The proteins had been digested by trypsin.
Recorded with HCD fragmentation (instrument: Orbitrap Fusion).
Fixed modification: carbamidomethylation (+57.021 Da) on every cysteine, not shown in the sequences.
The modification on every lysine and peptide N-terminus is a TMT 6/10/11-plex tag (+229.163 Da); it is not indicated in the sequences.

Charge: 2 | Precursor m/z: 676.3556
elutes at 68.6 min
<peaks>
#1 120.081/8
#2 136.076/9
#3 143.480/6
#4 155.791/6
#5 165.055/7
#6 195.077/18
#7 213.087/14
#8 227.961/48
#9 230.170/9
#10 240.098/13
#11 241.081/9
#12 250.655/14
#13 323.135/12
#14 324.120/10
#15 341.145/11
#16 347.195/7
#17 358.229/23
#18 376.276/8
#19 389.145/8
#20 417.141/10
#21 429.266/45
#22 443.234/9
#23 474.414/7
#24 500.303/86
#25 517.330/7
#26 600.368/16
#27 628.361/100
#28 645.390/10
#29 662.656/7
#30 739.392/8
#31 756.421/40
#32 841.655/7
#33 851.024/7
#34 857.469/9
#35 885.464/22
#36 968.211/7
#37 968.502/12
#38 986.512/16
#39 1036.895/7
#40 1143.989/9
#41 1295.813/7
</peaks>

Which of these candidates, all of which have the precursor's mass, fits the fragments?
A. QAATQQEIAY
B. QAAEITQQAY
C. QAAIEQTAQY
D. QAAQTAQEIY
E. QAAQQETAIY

Which one? E, QAAQQETAIY.

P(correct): 99%
Peak annotations: 358.229 = b1 | 429.266 = b2 | 500.303 = b3 | 628.361 = b4 | 756.421 = b5 | 885.464 = b6 | 986.512 = b7 | 739.392 = b5-NH3 | 968.502 = b7-H2O | 600.368 = a4 | 857.469 = a6 | 136.076 = immonium Y | 230.170 = whole tag